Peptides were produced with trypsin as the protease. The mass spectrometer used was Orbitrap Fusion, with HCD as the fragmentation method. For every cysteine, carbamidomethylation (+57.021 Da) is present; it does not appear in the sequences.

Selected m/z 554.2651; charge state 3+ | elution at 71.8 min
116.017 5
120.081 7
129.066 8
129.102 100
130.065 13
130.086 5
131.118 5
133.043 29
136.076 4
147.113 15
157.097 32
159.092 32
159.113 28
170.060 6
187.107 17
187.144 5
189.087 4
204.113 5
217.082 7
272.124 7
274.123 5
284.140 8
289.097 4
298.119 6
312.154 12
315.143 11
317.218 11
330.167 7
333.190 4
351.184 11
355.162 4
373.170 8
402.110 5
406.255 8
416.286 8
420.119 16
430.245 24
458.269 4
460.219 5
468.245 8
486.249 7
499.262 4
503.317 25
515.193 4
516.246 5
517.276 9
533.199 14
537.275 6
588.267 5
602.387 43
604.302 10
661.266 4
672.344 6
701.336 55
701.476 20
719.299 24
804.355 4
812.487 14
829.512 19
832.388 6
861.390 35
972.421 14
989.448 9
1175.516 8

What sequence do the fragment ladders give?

The precursor is at m/z 554.2651, its charge is 3+, and its neutral mass is 1659.773 Da.

y ladder as read from the C-terminus, with water plus a proton (19.018) as the base:
y1 147.113: +128.095 = K
y2 333.190: +186.077 = W
y3 430.245: +97.055 = P
y4 517.276: +87.031 = S
y5 604.302: +87.026 = S
y7 861.390: +257.088 = a mass that would fit C(+57.02) + P, or E + Q
y8 989.448: +128.058 = Q
y9 1175.516: +186.068 = W
Remainder from the last y ion to MH+: 485.26 = a stretch that the mass alone does not identify

The b series goes from the N-terminus, and its starting value is a proton (1.007):
b? 157.097: +156.090 = a mass that would fit R, or G + V
b? 272.124: +115.027 = D
b? 373.170: +101.046 = T
b? 486.249: +113.079 = L/I
b? 672.344: +186.095 = W

These singly charged ions give only part of the sequence: (156.090 Da)DTLWQ(257.088 Da)SSPWK. L = Leu or Ile.

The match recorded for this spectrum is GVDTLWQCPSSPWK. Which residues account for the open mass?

156.090: GV, 156.090 by calculation
257.088: C(cam)P, 257.083 by calculation
Total: 1659.772 Da calculated, 1659.773 Da from the precursor.

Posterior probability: 0.99
Labelled peaks: 147.113 y1 +K; 333.190 y2 +W; 430.245 y3 +P; 517.276 y4 +S; 604.302 y5 +S; 351.184 y6 2+ +P; 861.390 y7 +C; 989.448 y8 +Q; 1175.516 y9 +W; 588.267 y9 2+; 157.097 b2 +GV; 272.124 b3 +D; 373.170 b4 +T; 486.249 b5 +L; 672.344 b6 +W; 130.086 y1-NH3; 499.262 y4-H2O; 972.421 y8-NH3; 355.162 b4-H2O; 468.245 b5-H2O; 129.102 a2; 189.087 internal DT-CO; 217.082 internal DT; 284.140 internal PW; 289.097 internal QC; 312.154 internal DTL-H2O; 315.143 internal WQ; 330.167 internal DTL; 516.246 internal DTLW; 133.043 Imm-C(cam); 159.092 Imm-W